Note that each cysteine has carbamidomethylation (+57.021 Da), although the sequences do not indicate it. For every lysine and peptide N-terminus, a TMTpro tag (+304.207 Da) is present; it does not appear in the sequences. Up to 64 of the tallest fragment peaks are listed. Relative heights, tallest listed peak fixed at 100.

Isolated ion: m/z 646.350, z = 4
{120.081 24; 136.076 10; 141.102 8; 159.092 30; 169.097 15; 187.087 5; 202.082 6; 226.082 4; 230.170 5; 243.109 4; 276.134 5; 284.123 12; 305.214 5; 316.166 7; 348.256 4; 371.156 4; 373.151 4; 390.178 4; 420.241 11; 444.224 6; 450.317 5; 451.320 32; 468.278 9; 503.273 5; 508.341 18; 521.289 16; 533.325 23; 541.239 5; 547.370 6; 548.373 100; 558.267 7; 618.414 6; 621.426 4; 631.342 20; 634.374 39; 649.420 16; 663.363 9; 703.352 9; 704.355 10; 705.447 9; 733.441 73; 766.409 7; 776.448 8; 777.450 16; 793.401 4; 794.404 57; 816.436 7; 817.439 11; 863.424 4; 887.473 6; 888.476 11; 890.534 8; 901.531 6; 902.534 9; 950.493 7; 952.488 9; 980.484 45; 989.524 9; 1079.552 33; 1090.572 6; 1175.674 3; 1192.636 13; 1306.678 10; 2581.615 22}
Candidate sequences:
1. YYYWVINPADSSGITPK [confident]
Theoretical neutral mass: 2581.3714 Da | Matched intensity: 48% | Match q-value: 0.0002 | From protein: Neurobeachin (Nbea, A0A8I6AP41) | Residues: 641-657
Ions assigned:
| m/z | ion |
|---|---|
| 136.076 | imm(Y) |
| 141.102 | int PA-CO |
| 159.092 | imm(W) |
| 169.097 | int PA |
| 284.123 | int PAD |
| 305.214 | intact tag |
| 371.156 | int PADS |
| 451.320 | y_1 |
| 468.278 | b_1 |
| 548.373 | y_2 |
| 631.342 | b_2 |
| 649.420 | y_3 |
| 766.409 | a_3 |
| 794.404 | b_3 |
| 952.488 | a_4 |
| 980.484 | b_4 |
| 1079.552 | b_5 |
| 1192.636 | b_6 |
| 1306.678 | b_7 |

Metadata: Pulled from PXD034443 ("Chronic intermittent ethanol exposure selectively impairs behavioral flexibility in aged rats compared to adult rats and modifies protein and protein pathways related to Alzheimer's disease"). The sample was sourced from Rattus norvegicus. Experimental condition: material: hippocampus; time: young adult (8 weeks old at start); tmt mix: ethanol gavage and water gavage rats; fraction: 16. Protease used: trypsin. The instrument was Q Exactive HF.